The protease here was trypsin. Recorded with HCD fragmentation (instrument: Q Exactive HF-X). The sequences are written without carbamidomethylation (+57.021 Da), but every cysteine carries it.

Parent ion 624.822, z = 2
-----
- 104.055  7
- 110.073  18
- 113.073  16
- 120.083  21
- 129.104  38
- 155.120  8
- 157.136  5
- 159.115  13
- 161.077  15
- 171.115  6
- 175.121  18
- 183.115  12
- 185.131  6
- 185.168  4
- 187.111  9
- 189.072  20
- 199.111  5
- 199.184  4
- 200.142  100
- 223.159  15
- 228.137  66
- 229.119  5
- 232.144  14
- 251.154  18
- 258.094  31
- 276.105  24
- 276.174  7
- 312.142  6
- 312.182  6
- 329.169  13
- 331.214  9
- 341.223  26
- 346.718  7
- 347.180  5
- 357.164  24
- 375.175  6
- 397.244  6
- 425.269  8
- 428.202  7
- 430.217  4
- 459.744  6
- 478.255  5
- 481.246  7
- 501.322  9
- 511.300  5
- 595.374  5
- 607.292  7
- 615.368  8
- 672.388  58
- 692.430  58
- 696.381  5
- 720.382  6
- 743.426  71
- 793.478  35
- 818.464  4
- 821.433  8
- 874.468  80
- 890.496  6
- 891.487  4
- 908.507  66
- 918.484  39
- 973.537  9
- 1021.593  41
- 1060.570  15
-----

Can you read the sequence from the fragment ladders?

Neutral precursor mass: 1247.629 Da, from m/z 624.822 at charge 2+.

y series, read from the C-terminus, beginning at water plus a proton (19.018):
y1 175.121: +156.103 = R
y2 232.144: +57.023 = G
y3 331.214: +99.070 = V
y5 501.322: +170.108 = a gap that could be A + V, or G + L/I
y6 615.368: +114.046 = N
y7 672.388: +57.020 = G
y8 743.426: +71.038 = A
y9 874.468: +131.042 = M
y10 973.537: +99.069 = V
y11 1060.570: +87.033 = S
Taking the last y ion from MH+ leaves 188.07 = a gap that could be G + M, or S + T

b series (read from the N-terminus; start 1.007, a proton):
b2 189.072: +188.065 = a gap that could be G + M, or S + T
b3 276.105: +87.033 = S
b4 375.175: +99.070 = V

These singly charged ions give only part of the sequence: <188.065>SVMAGN<170.108>VGR.

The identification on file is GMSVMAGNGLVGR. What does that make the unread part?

188.065 = GM (calculated 188.062)
170.108 = GL (calculated 170.106)
Total: 1247.611 Da calculated, 1247.629 Da from the precursor.

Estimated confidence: confident
Assignments: y1+ at 175.121, y2+ at 232.144, y3+ at 331.214, y5+ at 501.322, y6+ at 615.368, y7+ at 672.388, y8+ at 743.426, y9+ at 874.468, y10+ at 973.537, y11+ at 1060.570, b2+ at 189.072, b3+ at 276.105, b4+ at 375.175, b3-H2O+ at 258.094, b4-H2O+ at 357.164, a2+ at 161.077, a4+ at 347.180, imm(M) at 104.055
Probably co-isolated: NLIDTPGIIHR, charge 2, m/z 624.87; its peaks: b2+ at 228.137, y2+ at 312.182, b3+ at 341.223, y3+ at 425.269, y5+ at 595.374, y6+ at 692.430, y7+ at 793.478, y8+ at 908.507, y9+ at 1021.593